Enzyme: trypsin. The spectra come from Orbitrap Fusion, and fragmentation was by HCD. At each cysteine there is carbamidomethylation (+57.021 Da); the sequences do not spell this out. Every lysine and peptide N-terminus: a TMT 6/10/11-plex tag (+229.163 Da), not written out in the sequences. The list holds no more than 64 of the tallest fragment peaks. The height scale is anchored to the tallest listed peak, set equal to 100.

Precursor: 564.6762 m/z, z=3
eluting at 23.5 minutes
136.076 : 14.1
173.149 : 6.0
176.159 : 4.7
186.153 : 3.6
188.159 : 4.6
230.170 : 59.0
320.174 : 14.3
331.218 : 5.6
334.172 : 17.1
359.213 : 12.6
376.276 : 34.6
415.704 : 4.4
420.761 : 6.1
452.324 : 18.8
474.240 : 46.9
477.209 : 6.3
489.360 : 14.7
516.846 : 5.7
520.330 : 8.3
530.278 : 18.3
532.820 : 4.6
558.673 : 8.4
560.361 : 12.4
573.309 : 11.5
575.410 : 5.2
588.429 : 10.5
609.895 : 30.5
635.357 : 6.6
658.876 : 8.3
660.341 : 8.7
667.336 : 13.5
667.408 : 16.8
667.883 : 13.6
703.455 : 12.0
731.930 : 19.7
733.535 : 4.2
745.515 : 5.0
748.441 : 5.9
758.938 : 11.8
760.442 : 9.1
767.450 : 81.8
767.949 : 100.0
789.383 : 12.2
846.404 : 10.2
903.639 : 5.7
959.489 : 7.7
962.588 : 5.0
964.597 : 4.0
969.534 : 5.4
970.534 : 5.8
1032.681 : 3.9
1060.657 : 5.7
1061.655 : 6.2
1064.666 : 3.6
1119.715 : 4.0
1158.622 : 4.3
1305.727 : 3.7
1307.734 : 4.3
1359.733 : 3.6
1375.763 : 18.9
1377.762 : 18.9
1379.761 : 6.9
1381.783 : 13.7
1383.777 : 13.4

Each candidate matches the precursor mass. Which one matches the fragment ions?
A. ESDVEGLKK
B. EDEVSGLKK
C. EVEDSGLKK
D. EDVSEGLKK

Result: D, EDVSEGLKK. The number of matched b and y ions is 13 for A, 12 for B, 10 for C and 18 for D.

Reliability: high
Identified fragments: {"230.170": "cleaved tag", "331.218": "a1", "359.213": "b1", "376.276": "y1", "452.324": "y4 2+", "474.240": "b2", "516.846": "y5 2+", "558.673": "precursor-H2O 3+", "560.361": "y6 2+", "573.309": "b3", "609.895": "y7 2+", "658.876": "b8 2+", "660.341": "b4", "667.408": "y8 2+", "733.535": "y2", "789.383": "b5", "846.404": "b6", "903.639": "y4", "959.489": "b7", "1032.681": "y5", "1119.715": "y6"}